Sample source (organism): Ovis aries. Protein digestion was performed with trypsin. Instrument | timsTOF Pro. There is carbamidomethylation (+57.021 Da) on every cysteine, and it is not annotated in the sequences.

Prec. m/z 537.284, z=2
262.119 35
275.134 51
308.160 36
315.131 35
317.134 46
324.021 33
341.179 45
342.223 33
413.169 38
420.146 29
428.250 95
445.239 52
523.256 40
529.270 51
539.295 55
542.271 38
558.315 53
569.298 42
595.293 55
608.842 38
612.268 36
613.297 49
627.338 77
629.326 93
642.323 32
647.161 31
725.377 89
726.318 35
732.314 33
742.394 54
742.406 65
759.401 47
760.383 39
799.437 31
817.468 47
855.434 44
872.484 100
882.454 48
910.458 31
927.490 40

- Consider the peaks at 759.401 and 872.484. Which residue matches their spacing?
  That is a gap of 113.083, so it matches leucine or isoleucine (L/I) (residue mass 113.084).

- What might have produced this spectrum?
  {"SNLDKALGQQ": "99%"}

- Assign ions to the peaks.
  y2 275.134; y3-NH3 315.131; b4-NH3 413.169; internal LDKA 428.250; y4 445.239; y6-NH3 627.338; b6 629.326; b7-NH3 725.377; b7 742.406; y7 759.401; b8 799.437; y8 872.484; b9-NH3 910.458; b9 927.490

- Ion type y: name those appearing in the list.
  y2, y4, y7 and y8.

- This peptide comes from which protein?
  Isocitrate dehydrogenase [NADP] (JEQ12_007726, A0A6P3EP92), residues 443 to 452; it is shared, with other genes numbering 1.

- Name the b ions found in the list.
  b6, b7, b8 and b9.

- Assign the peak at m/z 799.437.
  m/z 799.437 corresponds to b8, i.e. the first 8 residues (SNLDKALG), charge 1+.